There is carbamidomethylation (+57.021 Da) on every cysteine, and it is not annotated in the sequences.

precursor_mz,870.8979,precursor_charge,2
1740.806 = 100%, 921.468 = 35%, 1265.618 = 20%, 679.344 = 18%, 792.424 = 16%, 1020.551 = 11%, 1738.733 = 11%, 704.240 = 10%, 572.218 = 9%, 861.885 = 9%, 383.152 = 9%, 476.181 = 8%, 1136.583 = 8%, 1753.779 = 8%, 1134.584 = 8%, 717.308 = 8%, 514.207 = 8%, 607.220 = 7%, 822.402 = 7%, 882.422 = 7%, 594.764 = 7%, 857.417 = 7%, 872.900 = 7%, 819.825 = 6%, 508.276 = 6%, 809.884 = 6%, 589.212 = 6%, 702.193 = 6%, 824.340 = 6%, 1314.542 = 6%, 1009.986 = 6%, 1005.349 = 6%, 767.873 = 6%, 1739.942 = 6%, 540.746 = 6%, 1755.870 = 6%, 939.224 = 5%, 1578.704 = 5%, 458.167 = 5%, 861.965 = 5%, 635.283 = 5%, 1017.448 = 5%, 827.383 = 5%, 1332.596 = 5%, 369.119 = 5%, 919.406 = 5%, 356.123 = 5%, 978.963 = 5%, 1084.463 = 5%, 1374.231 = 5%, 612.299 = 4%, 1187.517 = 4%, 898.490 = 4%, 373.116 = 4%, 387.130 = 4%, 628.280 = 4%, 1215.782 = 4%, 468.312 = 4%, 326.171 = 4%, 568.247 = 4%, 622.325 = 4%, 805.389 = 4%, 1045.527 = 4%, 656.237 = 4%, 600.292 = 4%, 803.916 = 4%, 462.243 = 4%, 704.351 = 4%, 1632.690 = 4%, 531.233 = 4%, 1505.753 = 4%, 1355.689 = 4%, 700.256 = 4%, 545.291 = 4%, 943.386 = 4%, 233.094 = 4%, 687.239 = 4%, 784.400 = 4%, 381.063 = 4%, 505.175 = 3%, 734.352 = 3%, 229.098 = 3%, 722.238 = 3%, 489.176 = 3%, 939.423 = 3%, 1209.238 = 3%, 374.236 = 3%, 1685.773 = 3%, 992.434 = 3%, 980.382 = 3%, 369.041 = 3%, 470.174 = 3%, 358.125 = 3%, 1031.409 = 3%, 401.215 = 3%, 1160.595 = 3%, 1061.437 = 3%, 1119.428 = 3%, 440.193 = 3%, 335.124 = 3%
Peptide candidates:
1) MTN(+0.98)GAMNVEIGNPTYK (probable, 95%)
Formula: C73H117N19O26S2
Monoisotopic mass: 1739.7859 Da
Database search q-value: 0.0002
From protein: Prolow-density lipoprotein receptor-related protein 1 (LRP1, Q07954)
Location: 4459-4474
Precursor neutral mass: 1739.781 Da
Marked peaks: [(508.276, "y(4)"), (622.325, "y(5)"), (679.344, "y(6)"), (792.424, "y(7)"), (921.468, "y(8)"), (1020.551, "y(9)"), (1134.584, "y(10)"), (1265.618, "y(11)"), (805.389, "y(15)++"), (233.094, "b(2)"), (476.181, "b(5)"), (607.220, "b(6)"), (387.130, "b(4)-H2O"), (458.167, "b(5)-H2O"), (589.212, "b(6)-H2O"), (704.240, "b(7)-NH3"), (861.885, "precursor-H2O++")]

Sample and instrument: The sample comes from Homo sapiens. The sample was digested using trypsin. The mass spectrometer used for acquisition was timsTOF Pro. Multiply charged fragments may be listed at their singly charged m/z, since the data were charge-deconvoluted.